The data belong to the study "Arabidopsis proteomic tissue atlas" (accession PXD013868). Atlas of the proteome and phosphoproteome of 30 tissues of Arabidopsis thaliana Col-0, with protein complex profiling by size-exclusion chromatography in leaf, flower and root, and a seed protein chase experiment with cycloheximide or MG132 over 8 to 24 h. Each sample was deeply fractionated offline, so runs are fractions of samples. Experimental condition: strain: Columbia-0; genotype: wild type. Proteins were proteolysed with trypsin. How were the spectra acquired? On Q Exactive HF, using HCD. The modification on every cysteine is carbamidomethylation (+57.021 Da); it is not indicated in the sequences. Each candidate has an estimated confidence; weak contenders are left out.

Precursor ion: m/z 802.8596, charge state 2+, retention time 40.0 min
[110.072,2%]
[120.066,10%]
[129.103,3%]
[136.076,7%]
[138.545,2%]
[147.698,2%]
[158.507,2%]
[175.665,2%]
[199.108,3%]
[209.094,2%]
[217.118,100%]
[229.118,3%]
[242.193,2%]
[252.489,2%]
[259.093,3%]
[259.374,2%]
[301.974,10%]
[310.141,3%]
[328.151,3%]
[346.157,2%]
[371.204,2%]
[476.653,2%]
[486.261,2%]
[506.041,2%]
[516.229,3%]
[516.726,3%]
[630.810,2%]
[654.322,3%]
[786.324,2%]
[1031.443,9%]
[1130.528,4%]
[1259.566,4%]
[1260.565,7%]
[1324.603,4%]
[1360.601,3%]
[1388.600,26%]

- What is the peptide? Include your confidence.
  VDRPADETM[Oxidation]VEEPT
ID confidence: 99%

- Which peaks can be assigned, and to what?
  - 120.066: y1
- 199.108: y2-H2O
- 217.118: y2
- 229.118: internal VE
- 259.093: internal EE
- 328.151: y3-H2O
- 346.157: y3
- 371.204: b3
- 516.229: b9++
- 516.726: b9++ 13C
- 654.322: b6
- 1031.443: b9
- 1130.528: b10
- 1259.566: b11
- 1324.603: b12-CH4SO
- 1360.601: a12
- 1388.600: b12

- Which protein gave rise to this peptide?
  Small ribosomal subunit protein eS1y (RPS3AB, Q42262), residues 244 to 257; the same sequence is also encoded elsewhere (other genes: 1).